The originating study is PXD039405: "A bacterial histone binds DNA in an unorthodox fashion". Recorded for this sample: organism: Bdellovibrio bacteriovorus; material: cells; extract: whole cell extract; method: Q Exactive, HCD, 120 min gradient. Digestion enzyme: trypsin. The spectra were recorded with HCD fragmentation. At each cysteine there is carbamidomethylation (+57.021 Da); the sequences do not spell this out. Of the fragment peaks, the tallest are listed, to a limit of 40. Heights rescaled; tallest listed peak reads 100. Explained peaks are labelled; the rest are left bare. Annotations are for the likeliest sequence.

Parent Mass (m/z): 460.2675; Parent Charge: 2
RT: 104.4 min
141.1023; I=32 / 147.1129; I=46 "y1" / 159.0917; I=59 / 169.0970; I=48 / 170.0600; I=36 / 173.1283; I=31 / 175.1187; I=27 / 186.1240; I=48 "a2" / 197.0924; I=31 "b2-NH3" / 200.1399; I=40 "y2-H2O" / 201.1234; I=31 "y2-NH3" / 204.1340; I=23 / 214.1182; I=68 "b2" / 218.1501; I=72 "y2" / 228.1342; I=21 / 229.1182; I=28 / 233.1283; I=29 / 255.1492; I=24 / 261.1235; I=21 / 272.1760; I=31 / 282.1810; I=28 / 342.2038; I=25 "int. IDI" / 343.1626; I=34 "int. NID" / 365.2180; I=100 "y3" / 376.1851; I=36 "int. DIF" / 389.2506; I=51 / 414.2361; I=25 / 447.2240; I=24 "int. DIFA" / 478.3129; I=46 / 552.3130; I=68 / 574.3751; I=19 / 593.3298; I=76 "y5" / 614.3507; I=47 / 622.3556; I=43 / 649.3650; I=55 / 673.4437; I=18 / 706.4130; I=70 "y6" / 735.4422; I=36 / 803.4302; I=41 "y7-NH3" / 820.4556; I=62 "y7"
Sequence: VNIDIFAK
Estimated probability: 70%
Alternative assignments: VNIDLFAK 25%
These differ only by I and L, which have the same mass.
Observed mass: 918.520 Da